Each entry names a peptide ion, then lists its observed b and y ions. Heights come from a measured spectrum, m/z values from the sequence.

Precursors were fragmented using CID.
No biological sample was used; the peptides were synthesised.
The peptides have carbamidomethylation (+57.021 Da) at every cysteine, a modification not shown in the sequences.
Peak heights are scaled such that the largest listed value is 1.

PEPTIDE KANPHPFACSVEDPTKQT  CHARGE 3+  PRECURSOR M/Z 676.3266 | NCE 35
```text
890.4278|1.00 = b16++
727.3301|0.59 = b13++
645.3467|0.44 = b6
954.4571|0.38 = b17++
605.2953|0.34 = b11++
574.3195|0.30 = y5
548.2939|0.27 = b5
740.3428|0.24 = y13++
826.3803|0.21 = b15++
949.9387|0.17 = y17++
818.3890|0.15 = y7
618.2823|0.11 = y11++
512.2451|0.09 = b9++
669.8166|0.08 = b12++
689.3464|0.08 = y6
555.7611|0.07 = b10++
857.3987|0.07 = y15++
582.7637|0.07 = y10++
863.4523|0.07 = b8
432.2298|0.07 = b8++
314.1823|0.07 = b3
1004.4895|0.06 = y9
477.2667|0.05 = y4
396.7112|0.05 = b7++
1453.6528|0.05 = b13
917.4575|0.05 = y8
248.1241|0.04 = y2
792.4152|0.04 = b7
345.1768|0.04 = y6++
1110.5149|0.04 = b10
914.4202|0.03 = y16++
376.2191|0.03 = y3
1164.5201|0.03 = y10
502.7484|0.03 = y9++
459.2324|0.03 = y8++
1023.4829|0.02 = b9
411.2350|0.02 = b4
1235.5573|0.02 = y11
323.1770|0.02 = b6++
1209.5834|0.01 = b11
1338.6260|0.01 = b12
239.1370|0.01 = y4++
200.1394|0.01 = b2
1479.6785|0.01 = y13
206.1212|0.01 = b4++
1651.7533|0.01 = b15
```

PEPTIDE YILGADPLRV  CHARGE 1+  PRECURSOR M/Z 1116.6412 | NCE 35
```text
484.3242|1.00 = y4
999.5622|0.11 = b9
840.4938|0.01 = y8
727.4097|0.01 = y7
843.4611|0.01 = b8
633.3243|0.01 = b6
599.3511|0.01 = y5
953.5778|0.01 = y9
387.2714|0.01 = y3
730.3770|0.01 = b7
670.3882|0.01 = y6
518.2973|0.01 = b5
390.2387|0.01 = b3
447.2602|0.01 = b4
```

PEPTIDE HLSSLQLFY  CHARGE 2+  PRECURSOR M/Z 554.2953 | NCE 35
```text
463.7584|1.00 = b8++
779.4410|0.46 = b7
329.1496|0.26 = y2
926.5094|0.25 = b8
390.2242|0.15 = b7++
666.3569|0.10 = b6
182.0812|0.08 = y1
442.2336|0.07 = y3
538.2984|0.03 = b5
570.2922|0.02 = y4
333.6821|0.01 = b6++
251.1503|0.01 = b2
425.2143|0.01 = b4
338.1823|0.01 = b3
770.4083|0.01 = y6
683.3763|0.01 = y5
213.1108|0.01 = b4++
857.4404|0.01 = y7
970.5244|0.01 = y8
```

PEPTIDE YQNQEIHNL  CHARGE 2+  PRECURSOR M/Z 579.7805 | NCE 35
```text
514.2332|1.00 = b8++
867.4319|0.89 = y7
496.2878|0.36 = y4
292.1292|0.34 = b2
383.2037|0.32 = y3
625.3304|0.15 = y5
753.3890|0.10 = y6
776.3574|0.09 = b6
913.4163|0.09 = b7
534.2307|0.09 = b4
663.2733|0.08 = b5
498.2489|0.07 = y8++
457.2118|0.07 = b7++
406.1721|0.05 = b3
246.1448|0.03 = y2
1027.4592|0.03 = b8
434.2196|0.02 = y7++
995.4905|0.01 = y8
313.1689|0.01 = y5++
377.1981|0.01 = y6++
```

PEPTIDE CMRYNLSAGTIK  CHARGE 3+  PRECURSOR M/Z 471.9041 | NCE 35
```text
576.3351|1.00 = y6
463.2046|0.78 = b7++
419.6886|0.58 = b6++
489.3031|0.45 = y5
363.1465|0.33 = b5++
577.7577|0.31 = b10++
418.2660|0.26 = y4
725.2858|0.24 = b5
561.8170|0.20 = y10++
689.4192|0.11 = y7
627.3372|0.10 = y11++
448.1795|0.08 = b3
288.6712|0.07 = y6++
838.3698|0.07 = b6
345.2133|0.06 = y7++
260.1969|0.05 = y2
498.7231|0.05 = b8++
402.2347|0.04 = y8++
611.2429|0.04 = b4
306.1251|0.03 = b4++
292.0784|0.03 = b2
361.2445|0.03 = y3
147.1128|0.03 = y1
245.1552|0.03 = y5++
483.7664|0.03 = y9++
527.2339|0.01 = b9++
803.4622|0.01 = y8
181.1259|0.01 = y3++
224.5934|0.01 = b3++
925.4019|0.01 = b7
996.4390|0.01 = b8
966.5255|0.01 = y9
1154.5082|0.01 = b10
1053.4604|0.01 = b9
```

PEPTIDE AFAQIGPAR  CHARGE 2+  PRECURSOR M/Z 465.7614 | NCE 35
```text
400.2303|1.00 = y4
531.2925|0.53 = b5
513.3143|0.36 = y5
712.4100|0.34 = y7
343.2088|0.26 = y3
356.7086|0.18 = y7++
641.3729|0.18 = y6
418.2085|0.17 = b4
588.3140|0.17 = b6
219.1128|0.17 = b2
290.1499|0.09 = b3
430.2429|0.04 = y8++
246.1561|0.04 = y2
321.1901|0.03 = y6++
756.4039|0.03 = b8
175.1190|0.02 = y1
685.3668|0.01 = b7
859.4785|0.01 = y8
257.1608|0.01 = y5++
```

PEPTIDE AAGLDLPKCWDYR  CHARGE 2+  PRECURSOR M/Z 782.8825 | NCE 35
```text
1024.4669|1.00 = y7
338.1823|0.92 = y2
1227.5826|0.91 = b11
1137.5510|0.20 = y8
711.8453|0.16 = y11++
1252.5779|0.14 = y9
799.3192|0.14 = y5
428.2140|0.10 = b5
541.2980|0.09 = b6
626.7926|0.08 = y9++
747.3639|0.07 = y12++
766.4457|0.06 = b8
927.4141|0.06 = y6
639.2885|0.06 = y4
569.2791|0.06 = y8++
683.3347|0.03 = y10++
926.4764|0.03 = b9
1112.5558|0.03 = b10
453.2092|0.03 = y3
512.7371|0.02 = y7++
1390.6460|0.02 = b12
638.3508|0.02 = b7
464.2107|0.01 = y6++
313.1870|0.01 = b4
614.2950|0.01 = b11++
1422.6835|0.01 = y11
1365.6620|0.01 = y10
```

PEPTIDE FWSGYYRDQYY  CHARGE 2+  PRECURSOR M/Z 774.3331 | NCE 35
```text
683.7962|1.00 = b10++
1214.5112|0.79 = y9
907.3945|0.39 = y6
1203.5217|0.36 = b9
334.1550|0.28 = b2
1127.4792|0.22 = y8
744.3311|0.18 = y5
345.1445|0.16 = y2
700.7990|0.13 = y10++
960.4363|0.12 = b7
602.2645|0.12 = b9++
641.2719|0.11 = b5
1070.4578|0.09 = y7
1075.4633|0.09 = b8
421.1870|0.07 = b3
1366.5851|0.05 = b10
588.2300|0.05 = y4
804.3351|0.05 = b6
607.7593|0.04 = y9++
478.2085|0.03 = b4
473.2031|0.02 = y3
538.2352|0.02 = b8++
1400.5906|0.01 = y10
564.2433|0.01 = y8++
454.2009|0.01 = y6++
```

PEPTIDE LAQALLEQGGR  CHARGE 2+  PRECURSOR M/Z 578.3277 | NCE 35
```text
659.3471|1.00 = y6
546.2631|0.89 = y5
486.2671|0.64 = y9++
497.3082|0.53 = b5
610.3923|0.47 = b6
417.2205|0.39 = y4
772.4312|0.37 = y7
843.4683|0.35 = y8
289.1619|0.29 = y3
867.4935|0.25 = b8
739.4349|0.25 = b7
384.2242|0.20 = b4
313.1870|0.17 = b3
924.5149|0.08 = b9
232.1404|0.07 = y2
971.5269|0.07 = y9
981.5364|0.05 = b10
185.1284|0.04 = b2
386.7192|0.03 = y7++
175.1190|0.02 = y1
1042.5640|0.01 = y10
330.1772|0.01 = y6++
422.2378|0.01 = y8++
```

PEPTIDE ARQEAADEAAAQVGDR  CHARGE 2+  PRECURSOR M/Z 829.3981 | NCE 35
```text
742.3422|1.00 = b15++
742.3478|1.00 = b7
916.4483|0.91 = y9
1483.6771|0.32 = b15
787.4057|0.26 = y8
1173.5494|0.24 = y12
871.3904|0.17 = b8
1031.4752|0.13 = y10
1102.5123|0.13 = y11
645.3315|0.12 = y6
485.2467|0.12 = b4
1013.4647|0.10 = b10
1212.5603|0.09 = b12
1084.5018|0.09 = b11
716.3686|0.08 = y7
1430.6506|0.06 = y14
1302.5920|0.05 = y13
1311.6288|0.05 = b13
627.3209|0.05 = b6
942.4276|0.05 = b9
574.2944|0.04 = y5
446.2358|0.04 = y4
556.2838|0.03 = b5
347.1674|0.03 = y3
356.2041|0.02 = b3
793.8795|0.02 = y15++
507.2360|0.02 = b10++
471.7174|0.02 = b9++
1368.6503|0.01 = b14
656.3180|0.01 = b13++
542.7545|0.01 = b11++
551.7598|0.01 = y11++
290.1459|0.01 = y2
436.1989|0.01 = b8++
606.7838|0.01 = b12++
458.7278|0.01 = y9++
587.2784|0.01 = y12++
394.2065|0.01 = y8++
684.8287|0.01 = b14++
```

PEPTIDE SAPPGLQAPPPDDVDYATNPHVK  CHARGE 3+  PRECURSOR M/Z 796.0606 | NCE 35
```text
832.8994|1.00 = y15++
1066.0264|0.54 = y20++
722.3832|0.37 = b8
868.4179|0.24 = y16++
932.4472|0.22 = y17++
651.3461|0.13 = b7
523.2875|0.10 = b6
480.2929|0.09 = y4
1114.5527|0.08 = y21++
988.9893|0.08 = y18++
695.3835|0.07 = y6
1120.5345|0.07 = b22++
784.3730|0.06 = y14++
1044.5109|0.05 = y9
766.4206|0.04 = y7
1017.5000|0.03 = y19++
465.2456|0.03 = y8++
929.4839|0.03 = y8
594.3358|0.03 = y5
522.7591|0.03 = y9++
819.4359|0.02 = b9
1457.6907|0.01 = b15
629.8068|0.01 = y11++
1143.5793|0.01 = y10
572.2933|0.01 = y10++
383.2401|0.01 = y3
1243.5953|0.01 = b13
246.1812|0.01 = y2
256.1292|0.01 = b3
916.4887|0.01 = b10
1664.7915|0.01 = y15
687.3203|0.01 = y12++
353.1819|0.01 = b4
1258.6062|0.01 = y11
1128.5684|0.01 = b12
348.1954|0.01 = y6++
1342.6637|0.01 = b14
410.2034|0.01 = b5
1013.5414|0.01 = b11
1567.7388|0.01 = y14
1470.6859|0.01 = y13
```

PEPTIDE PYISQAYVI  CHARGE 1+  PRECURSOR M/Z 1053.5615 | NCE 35
```text
922.4669|1.00 = b8
823.3985|0.50 = b7
660.3351|0.20 = b6
589.2980|0.13 = b5
461.2395|0.04 = b4
374.2074|0.04 = b3
680.3614|0.02 = y6
793.4454|0.01 = y7
593.3293|0.01 = y5
394.2336|0.01 = y3
956.5088|0.01 = y8
```

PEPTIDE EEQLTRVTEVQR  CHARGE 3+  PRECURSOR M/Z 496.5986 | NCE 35
```text
444.2565|1.00 = y7++
632.3362|0.59 = y5
531.2885|0.55 = y4
551.3224|0.45 = y9++
402.2459|0.41 = y3
615.3517|0.38 = y10++
479.2536|0.26 = b8++
731.4046|0.25 = y6
316.6718|0.19 = y5++
303.1775|0.10 = y2
379.1956|0.09 = b6++
428.7298|0.07 = b7++
366.2060|0.07 = y6++
175.1190|0.06 = y1
201.6266|0.04 = y3++
259.0925|0.03 = b2
387.1510|0.03 = b3
266.1479|0.03 = y4++
679.8730|0.02 = y11++
601.2828|0.02 = b5
757.3839|0.01 = b6
593.3091|0.01 = b10++
856.4523|0.01 = b7
657.3384|0.01 = b11++
1086.5426|0.01 = b9
500.2351|0.01 = b4
494.7803|0.01 = y8++
887.5057|0.01 = y7
```

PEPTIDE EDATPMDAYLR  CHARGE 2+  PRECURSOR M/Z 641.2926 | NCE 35
```text
865.4236|1.00 = y7
433.2155|0.18 = y7++
417.1616|0.11 = b4
966.4713|0.06 = y8
451.2664|0.05 = y3
522.3035|0.05 = y4
1037.5084|0.04 = y9
483.7393|0.04 = y8++
288.2030|0.02 = y2
316.1139|0.02 = b3
831.3189|0.01 = b8
1107.4663|0.01 = b10
760.2818|0.01 = b7
245.0768|0.01 = b2
768.3709|0.01 = y6
519.2579|0.01 = y9++
637.3304|0.01 = y5
514.2144|0.01 = b5
994.3823|0.01 = b9
384.6891|0.01 = y6++
1152.5354|0.01 = y10
```